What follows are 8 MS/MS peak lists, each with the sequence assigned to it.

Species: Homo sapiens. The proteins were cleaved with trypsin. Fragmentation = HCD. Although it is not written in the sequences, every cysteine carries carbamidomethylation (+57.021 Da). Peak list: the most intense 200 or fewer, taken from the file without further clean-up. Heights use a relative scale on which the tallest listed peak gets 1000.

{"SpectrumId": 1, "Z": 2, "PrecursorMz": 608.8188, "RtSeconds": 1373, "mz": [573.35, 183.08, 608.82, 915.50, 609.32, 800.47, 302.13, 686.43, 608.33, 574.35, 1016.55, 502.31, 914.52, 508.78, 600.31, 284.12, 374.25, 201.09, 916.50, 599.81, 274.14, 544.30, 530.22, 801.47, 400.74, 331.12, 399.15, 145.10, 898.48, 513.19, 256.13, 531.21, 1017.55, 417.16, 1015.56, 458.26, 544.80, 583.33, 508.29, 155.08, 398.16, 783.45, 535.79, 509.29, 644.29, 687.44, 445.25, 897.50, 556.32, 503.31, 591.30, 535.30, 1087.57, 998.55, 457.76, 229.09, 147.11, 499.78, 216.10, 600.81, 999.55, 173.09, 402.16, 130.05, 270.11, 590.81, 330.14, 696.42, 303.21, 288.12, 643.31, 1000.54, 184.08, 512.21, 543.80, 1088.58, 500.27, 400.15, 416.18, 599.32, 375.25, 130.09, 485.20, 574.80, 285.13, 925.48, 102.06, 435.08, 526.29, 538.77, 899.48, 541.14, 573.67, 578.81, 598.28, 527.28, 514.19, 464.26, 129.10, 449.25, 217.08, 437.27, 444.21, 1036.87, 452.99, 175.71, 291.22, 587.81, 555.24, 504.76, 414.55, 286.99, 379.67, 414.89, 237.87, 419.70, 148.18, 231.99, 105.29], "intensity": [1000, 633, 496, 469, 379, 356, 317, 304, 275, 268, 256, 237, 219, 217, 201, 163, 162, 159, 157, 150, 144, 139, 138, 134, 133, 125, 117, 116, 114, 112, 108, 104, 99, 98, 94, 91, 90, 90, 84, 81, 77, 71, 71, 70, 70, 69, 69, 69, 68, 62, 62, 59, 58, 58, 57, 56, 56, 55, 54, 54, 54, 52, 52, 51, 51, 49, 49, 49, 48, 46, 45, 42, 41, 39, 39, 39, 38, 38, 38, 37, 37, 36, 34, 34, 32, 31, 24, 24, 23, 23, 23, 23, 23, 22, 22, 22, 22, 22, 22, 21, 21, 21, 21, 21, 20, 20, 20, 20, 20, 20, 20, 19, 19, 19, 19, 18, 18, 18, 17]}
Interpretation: [Carbamyl]-SATNNIAQARK (very likely, 90%)
Elemental formula: C48H85N19O18 | Precursor error: -7.4 ppm | Intensity explained: 48%
Ions assigned: 147.11: y1+, 303.21: y2+, 374.25: y3+, 502.31: y4+, 573.35: y5+, 686.43: y6+, 800.47: y7+, 400.74: y7++, 914.52: y8+, 457.76: y8++, 1015.56: y9+, 508.29: y9++, 543.80: y10++, 129.10: y1-H2O+, 130.09: y1-NH3+, 556.32: y5-NH3+, 783.45: y7-NH3+, 897.50: y8-NH3+, 449.25: y8-NH3++, 998.55: y9-NH3+, 535.30: y10-NH3++, 514.19: b5-NH3+, 599.81: parent-H2O++, 600.31: parent-NH3++, 608.82: parent++, 145.10: int(AT-CO), 155.08: int(AT-H2O), 173.09: int(AT), 216.10: int(TN), 229.09: int(NN), 330.14: int(TNN), 375.25: y3+ 13C, 503.31: y4+ 13C, 574.35: y5+ 13C, 600.81: parent-NH3++ 13C, 609.32: parent++ 13C, 687.44: y6+ 13C, 801.47: y7+ 13C, 999.55: y9-NH3+ 13C, 1000.54: y9-NH3+ 13C2

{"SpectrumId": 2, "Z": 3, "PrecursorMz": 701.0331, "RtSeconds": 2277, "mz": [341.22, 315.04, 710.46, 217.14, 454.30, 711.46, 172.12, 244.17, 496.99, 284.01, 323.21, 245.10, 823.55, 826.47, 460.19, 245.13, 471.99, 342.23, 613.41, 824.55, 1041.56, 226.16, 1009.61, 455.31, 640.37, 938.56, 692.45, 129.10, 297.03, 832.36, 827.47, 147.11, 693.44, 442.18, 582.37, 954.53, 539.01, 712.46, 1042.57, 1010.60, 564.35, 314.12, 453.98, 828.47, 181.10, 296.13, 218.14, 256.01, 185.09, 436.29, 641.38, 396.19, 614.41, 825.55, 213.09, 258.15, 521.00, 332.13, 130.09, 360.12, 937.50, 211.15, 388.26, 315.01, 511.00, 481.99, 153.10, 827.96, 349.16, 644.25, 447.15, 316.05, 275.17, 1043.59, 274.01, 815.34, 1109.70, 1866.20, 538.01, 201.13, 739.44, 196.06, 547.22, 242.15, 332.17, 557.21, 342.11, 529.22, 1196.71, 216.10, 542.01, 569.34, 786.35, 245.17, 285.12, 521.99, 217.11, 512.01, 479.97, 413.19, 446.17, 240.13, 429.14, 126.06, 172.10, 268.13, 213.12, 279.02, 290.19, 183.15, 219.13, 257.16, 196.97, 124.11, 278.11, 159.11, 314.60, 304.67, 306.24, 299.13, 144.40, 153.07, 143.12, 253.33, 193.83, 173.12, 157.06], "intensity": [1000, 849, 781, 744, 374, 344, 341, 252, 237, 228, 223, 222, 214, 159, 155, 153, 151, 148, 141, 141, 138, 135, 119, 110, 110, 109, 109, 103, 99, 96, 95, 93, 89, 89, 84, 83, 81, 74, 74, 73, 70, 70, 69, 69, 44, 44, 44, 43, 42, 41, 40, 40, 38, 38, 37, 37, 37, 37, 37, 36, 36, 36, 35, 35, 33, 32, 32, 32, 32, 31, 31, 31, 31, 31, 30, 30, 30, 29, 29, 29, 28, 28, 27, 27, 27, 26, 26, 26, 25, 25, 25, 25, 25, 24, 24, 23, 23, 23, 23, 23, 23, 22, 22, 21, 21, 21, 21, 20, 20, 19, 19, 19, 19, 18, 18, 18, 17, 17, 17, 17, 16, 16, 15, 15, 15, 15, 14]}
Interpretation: MLSDPM[Oxidation]SQSVADLPPKLQK (near certain, 99%)
Elemental formula: C90H153N23O30S2 | Precursor error: +8.5 ppm | Intensity explained: 37%
Ions assigned: 147.11: y1+, 275.17: y2+, 388.26: y3+, 613.41: y5+, 710.46: y6+, 823.55: y7+, 938.56: y8+, 1009.61: y9+, 827.96: y15++, 245.13: b2+, 332.17: b3+, 129.10: y1-H2O+, 130.09: y1-NH3+, 257.16: y2-H2O+, 258.15: y2-NH3+, 693.44: y6-NH3+, 217.14: a2+, 314.12: int(PM[Oxidation]S-H2O), 323.21: int(PPK), 332.13: int(PM[Oxidation]S), 360.12: int(DPM[Oxidation]), 436.29: int(LPPK), 447.15: int(SDPM[Oxidation]), 460.19: int(PM[Oxidation]SQ), 547.22: int(PM[Oxidation]SQS), 564.35: int(PPKLQ), 218.14: a2+ 13C, 614.41: y5+ 13C, 711.46: y6+ 13C, 712.46: y6+ 13C2, 824.55: y7+ 13C, 1010.60: y9+ 13C

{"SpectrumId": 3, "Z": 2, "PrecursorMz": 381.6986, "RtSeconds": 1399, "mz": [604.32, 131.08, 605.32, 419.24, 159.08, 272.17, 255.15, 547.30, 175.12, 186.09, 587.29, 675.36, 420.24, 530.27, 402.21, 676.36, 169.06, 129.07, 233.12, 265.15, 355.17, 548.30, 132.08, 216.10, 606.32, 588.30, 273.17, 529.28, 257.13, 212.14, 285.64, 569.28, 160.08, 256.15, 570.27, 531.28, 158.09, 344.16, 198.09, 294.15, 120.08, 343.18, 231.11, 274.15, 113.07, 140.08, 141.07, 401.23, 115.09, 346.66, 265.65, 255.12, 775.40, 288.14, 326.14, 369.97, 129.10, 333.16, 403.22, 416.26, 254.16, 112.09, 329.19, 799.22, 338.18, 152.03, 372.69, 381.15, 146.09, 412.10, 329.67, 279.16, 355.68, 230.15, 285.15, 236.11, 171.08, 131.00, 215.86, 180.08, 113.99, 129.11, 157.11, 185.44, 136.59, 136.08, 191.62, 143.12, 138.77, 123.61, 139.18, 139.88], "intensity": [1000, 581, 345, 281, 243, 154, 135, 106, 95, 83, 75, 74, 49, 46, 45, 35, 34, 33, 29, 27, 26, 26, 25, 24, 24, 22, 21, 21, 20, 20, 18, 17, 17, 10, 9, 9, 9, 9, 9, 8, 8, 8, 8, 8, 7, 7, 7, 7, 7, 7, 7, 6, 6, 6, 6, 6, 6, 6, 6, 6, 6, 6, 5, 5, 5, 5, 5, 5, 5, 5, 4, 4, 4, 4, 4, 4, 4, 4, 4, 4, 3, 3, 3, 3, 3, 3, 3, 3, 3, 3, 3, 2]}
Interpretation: SAGQFPR (near certain, 99%)
Elemental formula: C33H51N11O10 | Precursor error: +0.8 ppm | Intensity explained: 91%
Ions assigned: 175.12: y1+, 272.17: y2+, 419.24: y3+, 547.30: y4+, 274.15: y4++, 604.32: y5+, 675.36: y6+, 338.18: y6++, 159.08: b2+, 216.10: b3+, 344.16: b4+, 157.11: y1-H2O+, 158.09: y1-NH3+, 254.16: y2-H2O+, 255.15: y2-NH3+, 401.23: y3-H2O+, 402.21: y3-NH3+, 529.28: y4-H2O+, 530.27: y4-NH3+, 587.29: y5-NH3+, 294.15: y5-NH3++, 329.67: y6-NH3++, 141.07: b2-H2O+, 198.09: b3-H2O+, 326.14: b4-H2O+, 570.27: b6-H2O+, 131.08: a2+, 372.69: parent-H2O++, 129.07: int(AG), 186.09: int(GQ), 257.13: int(AGQ), 333.16: int(GQF), 112.09: imm. R-NH3, 120.08: imm. F, 129.11: imm. R, 132.08: a2+ 13C, 160.08: b2+ 13C, 256.15: y2-NH3+ 13C, 273.17: y2+ 13C, 403.22: y3-NH3+ 13C, 420.24: y3+ 13C, 531.28: y4-NH3+ 13C, 548.30: y4+ 13C, 588.30: y5-NH3+ 13C, 605.32: y5+ 13C, 606.32: y5+ 13C2, 676.36: y6+ 13C

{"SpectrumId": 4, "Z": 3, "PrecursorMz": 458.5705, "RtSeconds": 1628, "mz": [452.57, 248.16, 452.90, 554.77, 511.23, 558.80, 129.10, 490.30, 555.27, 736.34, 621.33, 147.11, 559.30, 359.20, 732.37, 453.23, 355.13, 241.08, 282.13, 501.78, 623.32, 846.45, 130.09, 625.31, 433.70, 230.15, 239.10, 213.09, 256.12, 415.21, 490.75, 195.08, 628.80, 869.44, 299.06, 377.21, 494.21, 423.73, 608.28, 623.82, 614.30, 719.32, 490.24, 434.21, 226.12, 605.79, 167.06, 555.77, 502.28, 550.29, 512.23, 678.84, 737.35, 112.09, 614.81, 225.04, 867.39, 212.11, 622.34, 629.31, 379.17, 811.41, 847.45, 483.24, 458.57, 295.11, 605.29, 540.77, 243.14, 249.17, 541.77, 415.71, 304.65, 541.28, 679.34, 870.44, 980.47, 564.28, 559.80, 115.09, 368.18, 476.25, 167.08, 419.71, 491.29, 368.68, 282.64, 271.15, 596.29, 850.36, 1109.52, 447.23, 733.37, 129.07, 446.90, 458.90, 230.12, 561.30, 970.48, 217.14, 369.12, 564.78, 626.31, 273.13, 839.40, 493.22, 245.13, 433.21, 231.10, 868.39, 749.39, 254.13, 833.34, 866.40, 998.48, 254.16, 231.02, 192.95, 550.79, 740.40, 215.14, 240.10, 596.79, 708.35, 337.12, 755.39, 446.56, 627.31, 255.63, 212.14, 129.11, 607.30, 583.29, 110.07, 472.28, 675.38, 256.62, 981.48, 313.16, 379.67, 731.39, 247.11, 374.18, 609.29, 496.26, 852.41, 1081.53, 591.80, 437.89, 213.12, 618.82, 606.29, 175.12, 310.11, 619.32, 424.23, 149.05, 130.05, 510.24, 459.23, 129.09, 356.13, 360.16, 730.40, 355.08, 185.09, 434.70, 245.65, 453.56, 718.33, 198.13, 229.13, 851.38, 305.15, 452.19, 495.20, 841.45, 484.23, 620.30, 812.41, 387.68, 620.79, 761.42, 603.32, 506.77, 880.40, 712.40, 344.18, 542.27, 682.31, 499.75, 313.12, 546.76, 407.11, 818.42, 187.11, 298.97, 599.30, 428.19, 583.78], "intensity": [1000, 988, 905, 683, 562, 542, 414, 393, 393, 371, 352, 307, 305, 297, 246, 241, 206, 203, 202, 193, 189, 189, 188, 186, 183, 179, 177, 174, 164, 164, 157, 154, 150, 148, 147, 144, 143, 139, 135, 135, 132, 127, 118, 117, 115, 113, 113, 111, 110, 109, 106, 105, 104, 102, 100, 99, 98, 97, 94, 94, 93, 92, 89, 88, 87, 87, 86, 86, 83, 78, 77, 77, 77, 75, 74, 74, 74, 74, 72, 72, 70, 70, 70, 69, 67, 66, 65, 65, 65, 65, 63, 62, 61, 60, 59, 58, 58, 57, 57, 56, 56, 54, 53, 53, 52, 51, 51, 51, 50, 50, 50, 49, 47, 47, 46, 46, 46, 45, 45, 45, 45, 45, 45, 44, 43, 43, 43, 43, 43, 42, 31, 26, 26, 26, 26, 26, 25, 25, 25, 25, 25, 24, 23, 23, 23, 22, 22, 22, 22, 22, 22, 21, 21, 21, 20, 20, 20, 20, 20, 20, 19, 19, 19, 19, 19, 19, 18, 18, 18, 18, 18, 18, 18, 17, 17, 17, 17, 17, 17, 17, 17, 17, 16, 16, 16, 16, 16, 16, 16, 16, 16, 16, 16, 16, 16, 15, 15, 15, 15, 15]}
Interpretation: QENRPQMLETK (near certain, 99%)
Elemental formula: C56H96N18O20S | Precursor error: +9.3 ppm | Intensity explained: 70%
Ions assigned: 147.11: y1+, 248.16: y2+, 377.21: y3+, 245.65: y4++, 621.33: y5+, 749.39: y6+, 846.45: y7+, 423.73: y7++, 501.78: y8++, 558.80: y9++, 623.32: y10++, 625.31: b5+, 313.16: b5++, 614.30: b10++, 129.10: y1-H2O+, 130.09: y1-NH3+, 230.15: y2-H2O+, 359.20: y3-H2O+, 472.28: y4-H2O+, 603.32: y5-H2O+, 731.39: y6-H2O+, 732.37: y6-NH3+, 415.21: y7-NH3++, 550.29: y9-NH3++, 241.08: b2-NH3+, 355.13: b3-NH3+, 510.24: b4-H2O+, 511.23: b4-NH3+, 255.63: b4-H2O++, 256.12: b4-NH3++, 607.30: b5-H2O+, 608.28: b5-NH3+, 304.65: b5-NH3++, 736.34: b6-NH3+, 368.18: b6-H2O++, 368.68: b6-NH3++, 866.40: b7-H2O+, 867.39: b7-NH3+, 433.70: b7-H2O++, 980.47: b8-NH3+, 1109.52: b9-NH3+, 554.77: b9-H2O++, 605.29: b10-H2O++, 230.12: a2+, 452.57: parent-H2O+++, 458.57: parent+++, 198.13: int(PQ-CO), 213.09: int(ET-H2O), 215.14: int(LE-CO), 217.14: int(ML-CO), 226.12: int(PQ), 231.10: int(ET), 243.14: int(LE), 245.13: int(ML), 254.16: int(RP), 271.15: int(NR), 344.18: int(LET), 374.18: int(MLE), 496.26: int(NRPQ), 112.09: imm. R-NH3, 129.11: imm. R, 249.17: y2+ 13C, 256.62: b4-NH3++ 13C, 356.13: b3-NH3+ 13C, 415.71: y7-NH3++ 13C, 424.23: y7++ 13C, 434.21: b7-H2O++ 13C, 452.90: parent-H2O+++ 13C, 453.23: parent-H2O+++ 13C2, 458.90: parent+++ 13C, 459.23: parent+++ 13C2, 502.28: y8++ 13C, 512.23: b4-NH3+ 13C, 550.79: y9-NH3++ 13C, 555.27: b9-H2O++ 13C, 555.77: b9-H2O++ 13C2, 559.30: y9++ 13C, 559.80: y9++ 13C2, 605.79: b10-H2O++ 13C, 606.29: b10-H2O++ 13C2, 609.29: b5-NH3+ 13C, 614.81: b10++ 13C, 622.34: y5+ 13C, 623.82: y10++ 13C, 626.31: b5+ 13C, 733.37: y6-NH3+ 13C, 737.35: b6-NH3+ 13C, 847.45: y7+ 13C, 868.39: b7-NH3+ 13C, 981.48: b8-NH3+ 13C

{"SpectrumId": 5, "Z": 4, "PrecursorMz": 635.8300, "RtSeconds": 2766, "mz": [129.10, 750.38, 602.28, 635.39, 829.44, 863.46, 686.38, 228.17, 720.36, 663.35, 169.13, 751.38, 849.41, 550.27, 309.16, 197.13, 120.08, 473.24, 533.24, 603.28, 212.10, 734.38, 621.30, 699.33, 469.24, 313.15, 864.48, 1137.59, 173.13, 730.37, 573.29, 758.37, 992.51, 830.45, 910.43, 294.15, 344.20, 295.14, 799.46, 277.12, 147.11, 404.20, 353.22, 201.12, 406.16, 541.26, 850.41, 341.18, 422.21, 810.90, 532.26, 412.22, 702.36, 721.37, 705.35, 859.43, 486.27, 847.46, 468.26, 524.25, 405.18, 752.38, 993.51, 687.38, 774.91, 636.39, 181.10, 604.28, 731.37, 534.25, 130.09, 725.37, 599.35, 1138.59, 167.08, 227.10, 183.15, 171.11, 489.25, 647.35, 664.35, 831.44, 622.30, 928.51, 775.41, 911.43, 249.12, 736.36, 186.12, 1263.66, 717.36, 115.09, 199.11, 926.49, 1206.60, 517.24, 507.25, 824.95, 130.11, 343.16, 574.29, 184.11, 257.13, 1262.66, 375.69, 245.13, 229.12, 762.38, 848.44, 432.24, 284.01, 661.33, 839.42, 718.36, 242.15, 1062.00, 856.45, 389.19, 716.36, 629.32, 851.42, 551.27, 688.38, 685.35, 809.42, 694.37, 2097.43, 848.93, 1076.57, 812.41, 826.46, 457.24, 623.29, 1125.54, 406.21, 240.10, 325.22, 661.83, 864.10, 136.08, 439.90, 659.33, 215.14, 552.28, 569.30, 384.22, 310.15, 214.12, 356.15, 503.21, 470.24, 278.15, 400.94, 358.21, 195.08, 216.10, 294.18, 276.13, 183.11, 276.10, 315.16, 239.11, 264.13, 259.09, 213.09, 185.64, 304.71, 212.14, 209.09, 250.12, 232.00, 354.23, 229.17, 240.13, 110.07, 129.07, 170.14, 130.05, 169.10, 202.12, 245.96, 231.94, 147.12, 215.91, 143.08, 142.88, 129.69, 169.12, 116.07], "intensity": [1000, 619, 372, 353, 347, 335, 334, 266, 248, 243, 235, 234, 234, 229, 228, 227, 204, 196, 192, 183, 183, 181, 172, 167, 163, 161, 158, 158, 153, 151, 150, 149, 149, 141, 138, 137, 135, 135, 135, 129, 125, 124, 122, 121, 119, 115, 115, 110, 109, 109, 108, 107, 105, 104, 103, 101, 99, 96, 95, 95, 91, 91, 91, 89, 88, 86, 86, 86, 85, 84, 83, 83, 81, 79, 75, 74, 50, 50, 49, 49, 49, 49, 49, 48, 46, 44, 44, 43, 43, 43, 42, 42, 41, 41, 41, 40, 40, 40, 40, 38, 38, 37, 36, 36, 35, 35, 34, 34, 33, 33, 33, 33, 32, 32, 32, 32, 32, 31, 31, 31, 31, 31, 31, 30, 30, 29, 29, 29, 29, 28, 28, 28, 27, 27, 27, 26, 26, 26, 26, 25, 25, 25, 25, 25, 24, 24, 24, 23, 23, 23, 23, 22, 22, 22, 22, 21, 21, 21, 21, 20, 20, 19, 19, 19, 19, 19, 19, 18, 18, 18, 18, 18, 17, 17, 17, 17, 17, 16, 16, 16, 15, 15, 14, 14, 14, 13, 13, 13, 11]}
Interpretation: VKPVFEEPPNPTNVEISLQQM[Oxidation]K (near certain, 99%)
Elemental formula: C113H182N28O36S | Precursor error: -3.3 ppm | Intensity explained: 57%
Ions assigned: 147.11: y1+, 294.15: y2+, 422.21: y3+, 550.27: y4+, 663.35: y5+, 750.38: y6+, 375.69: y6++, 863.46: y7+, 432.24: y7++, 992.51: y8+, 702.36: y12++, 228.17: b2+, 325.22: b3+, 829.44: b7+, 926.49: b8+, 1137.59: b10+, 569.30: b10++, 725.37: b13++, 774.91: b14++, 839.42: b15++, 129.10: y1-H2O+, 130.09: y1-NH3+, 277.12: y2-NH3+, 404.20: y3-H2O+, 405.18: y3-NH3+, 486.27: y4-CH4SO+, 532.26: y4-H2O+, 533.24: y4-NH3+, 599.35: y5-CH4SO+, 686.38: y6-CH4SO+, 799.46: y7-CH4SO+, 928.51: y8-CH4SO+, 812.41: b7-NH3+, 716.36: b13-H2O++, 295.14: int(NPT-H2O), 309.16: int(PPN), 313.15: int(NPT), 315.16: int(TNV), 343.16: int(NVE), 344.20: int(PVF), 356.15: int(EEP), 406.16: int(FEE), 406.21: int(PPNP), 412.22: int(PTNV), 457.24: int(SLQQ), 473.24: int(PVFE), 503.21: int(FEEP), 507.25: int(PPNPT), 517.24: int(LQQM[Oxidation]), 524.25: int(PNPTN), 541.26: int(PTNVE), 602.28: int(PVFEE), 621.30: int(PPNPTN), 699.33: int(PVFEEP), 120.08: imm. F, 229.17: b2+ 13C, 551.27: y4+ 13C, 603.28: int(PVFEE) 13C, 604.28: int(PVFEE) 13C2, 622.30: int(PPNPTN) 13C, 687.38: y6-CH4SO+ 13C, 751.38: y6+ 13C, 775.41: b14++ 13C, 830.45: b7+ 13C, 993.51: y8+ 13C, 1138.59: b10+ 13C

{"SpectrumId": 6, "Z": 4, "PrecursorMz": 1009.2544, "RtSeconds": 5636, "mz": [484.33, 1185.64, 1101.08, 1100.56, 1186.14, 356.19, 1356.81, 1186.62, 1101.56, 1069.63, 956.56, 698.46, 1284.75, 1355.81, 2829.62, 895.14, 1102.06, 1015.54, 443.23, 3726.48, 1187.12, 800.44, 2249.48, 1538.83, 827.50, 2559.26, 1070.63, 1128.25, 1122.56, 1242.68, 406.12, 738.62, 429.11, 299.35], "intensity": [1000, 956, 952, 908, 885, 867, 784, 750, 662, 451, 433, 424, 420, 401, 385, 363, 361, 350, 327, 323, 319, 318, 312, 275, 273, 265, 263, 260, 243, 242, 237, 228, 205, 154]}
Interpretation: NQISPFISQMCNMLGLGDMNADQLASKLEETLPVIR (very likely, 90%)
Elemental formula: C172H285N47O56S4 | Precursor error: +2.6 ppm | Intensity explained: 55%
Ions assigned: 484.33: y4+, 698.46: y6+, 827.50: y7+, 956.56: y8+, 1069.63: y9+, 1284.75: y11+, 1355.81: y12+, 1100.56: y20++, 1185.64: y22++, 356.19: b3+, 443.23: b4+, 800.44: b7+, 1015.54: b9+, 406.12: int(MCN), 1070.63: y9+ 13C, 1186.14: y22++ 13C

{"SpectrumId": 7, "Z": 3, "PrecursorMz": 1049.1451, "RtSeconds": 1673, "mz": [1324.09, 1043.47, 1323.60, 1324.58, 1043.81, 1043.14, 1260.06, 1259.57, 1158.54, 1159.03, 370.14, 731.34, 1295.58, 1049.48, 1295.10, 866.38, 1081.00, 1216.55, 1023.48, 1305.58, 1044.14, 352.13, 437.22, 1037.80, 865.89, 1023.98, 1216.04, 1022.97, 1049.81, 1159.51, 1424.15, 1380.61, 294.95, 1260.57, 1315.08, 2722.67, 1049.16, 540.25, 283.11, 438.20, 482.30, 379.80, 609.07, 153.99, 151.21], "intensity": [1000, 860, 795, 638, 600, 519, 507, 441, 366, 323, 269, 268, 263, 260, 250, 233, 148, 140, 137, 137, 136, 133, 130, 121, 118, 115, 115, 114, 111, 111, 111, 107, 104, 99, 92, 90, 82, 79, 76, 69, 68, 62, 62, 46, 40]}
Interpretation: QGNSLGASDGVDNTVRPGDQGSSSQPNSEER (very likely, 90%)
Elemental formula: C122H197N43O55 | Precursor error: +6.2 ppm | Intensity explained: 60%
Ions assigned: 731.34: y6+, 1305.58: y12+, 865.89: y16++, 1022.97: y19++, 1158.54: y22++, 1216.04: y23++, 1259.57: y24++, 1295.10: y25++, 1323.60: y26++, 1159.51: y11-H2O+, 1315.08: y26-NH3++, 283.11: b3-NH3+, 370.14: b4-NH3+, 540.25: b6-NH3+, 1043.14: parent-H2O+++, 866.38: y16++ 13C, 1023.48: y19++ 13C, 1023.98: y19++ 13C2, 1043.47: parent-H2O+++ 13C, 1043.81: parent-H2O+++ 13C2, 1044.14: parent-H2O+++ 13C3, 1159.03: y22++ 13C, 1216.55: y23++ 13C

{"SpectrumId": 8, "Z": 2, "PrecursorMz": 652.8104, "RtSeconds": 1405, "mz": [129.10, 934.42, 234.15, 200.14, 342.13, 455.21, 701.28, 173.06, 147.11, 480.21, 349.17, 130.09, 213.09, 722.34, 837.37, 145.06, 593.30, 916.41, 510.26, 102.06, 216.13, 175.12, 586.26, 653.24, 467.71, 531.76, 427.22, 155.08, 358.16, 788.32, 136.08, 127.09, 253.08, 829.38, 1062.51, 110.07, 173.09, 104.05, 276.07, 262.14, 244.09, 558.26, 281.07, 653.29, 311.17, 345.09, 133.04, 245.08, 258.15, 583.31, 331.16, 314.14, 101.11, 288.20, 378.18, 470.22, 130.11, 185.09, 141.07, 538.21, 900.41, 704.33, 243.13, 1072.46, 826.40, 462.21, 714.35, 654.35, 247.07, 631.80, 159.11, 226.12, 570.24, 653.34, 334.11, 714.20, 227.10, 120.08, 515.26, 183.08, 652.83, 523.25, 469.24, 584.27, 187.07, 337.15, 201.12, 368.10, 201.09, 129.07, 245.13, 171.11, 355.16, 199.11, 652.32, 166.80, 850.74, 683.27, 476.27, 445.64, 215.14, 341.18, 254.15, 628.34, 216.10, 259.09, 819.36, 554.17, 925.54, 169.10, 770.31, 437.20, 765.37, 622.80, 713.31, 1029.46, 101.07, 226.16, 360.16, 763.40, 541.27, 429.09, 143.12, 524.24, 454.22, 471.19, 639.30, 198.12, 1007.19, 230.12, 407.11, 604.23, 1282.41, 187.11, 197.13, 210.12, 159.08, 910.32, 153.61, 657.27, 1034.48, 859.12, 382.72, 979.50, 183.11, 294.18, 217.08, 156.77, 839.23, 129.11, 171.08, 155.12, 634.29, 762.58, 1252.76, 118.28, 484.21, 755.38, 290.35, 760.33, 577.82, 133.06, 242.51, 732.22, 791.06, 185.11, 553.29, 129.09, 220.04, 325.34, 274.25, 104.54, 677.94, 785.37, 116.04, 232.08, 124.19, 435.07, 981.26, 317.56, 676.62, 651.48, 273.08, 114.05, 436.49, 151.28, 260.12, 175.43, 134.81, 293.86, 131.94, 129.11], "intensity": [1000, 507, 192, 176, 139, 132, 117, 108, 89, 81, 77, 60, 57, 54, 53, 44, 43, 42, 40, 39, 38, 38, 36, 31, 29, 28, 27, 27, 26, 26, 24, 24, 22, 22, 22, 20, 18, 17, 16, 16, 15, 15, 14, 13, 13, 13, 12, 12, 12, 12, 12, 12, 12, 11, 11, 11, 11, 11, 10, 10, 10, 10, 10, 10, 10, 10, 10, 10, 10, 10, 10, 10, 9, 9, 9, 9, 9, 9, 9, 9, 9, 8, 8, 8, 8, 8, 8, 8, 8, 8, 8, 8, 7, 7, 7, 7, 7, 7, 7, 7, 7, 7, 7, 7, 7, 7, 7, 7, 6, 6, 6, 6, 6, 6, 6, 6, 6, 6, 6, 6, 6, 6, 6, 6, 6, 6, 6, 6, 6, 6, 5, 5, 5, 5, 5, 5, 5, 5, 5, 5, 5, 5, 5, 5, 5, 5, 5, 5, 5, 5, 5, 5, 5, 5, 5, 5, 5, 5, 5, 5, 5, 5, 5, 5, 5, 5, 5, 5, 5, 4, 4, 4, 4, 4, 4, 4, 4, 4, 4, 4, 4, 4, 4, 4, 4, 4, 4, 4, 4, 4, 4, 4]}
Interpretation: [Acetyl]-EAKPDELMDSK (very likely, 90%)
Elemental formula: C54H89N13O22S | Precursor error: +7.4 ppm | Intensity explained: 63%
Ions assigned: 147.11: y1+, 234.15: y2+, 349.17: y3+, 480.21: y4+, 593.30: y5+, 722.34: y6+, 837.37: y7+, 934.42: y8+, 467.71: y8++, 1062.51: y9+, 531.76: y9++, 129.10: y1-H2O+, 130.09: y1-NH3+, 216.13: y2-H2O+, 331.16: y3-H2O+, 462.21: y4-H2O+, 704.33: y6-H2O+, 819.36: y7-H2O+, 916.41: y8-H2O+, 523.25: y9-NH3++, 334.11: int(MDS), 341.18: int(KPD), 342.13: int(PDE), 358.16: int(DEL), 360.16: int(LMD), 455.21: int(PDEL), 470.22: int(KPDE), 586.26: int(PDELM), 701.28: int(PDELMD), 101.11: imm. K, 102.06: imm. E, 104.05: imm. M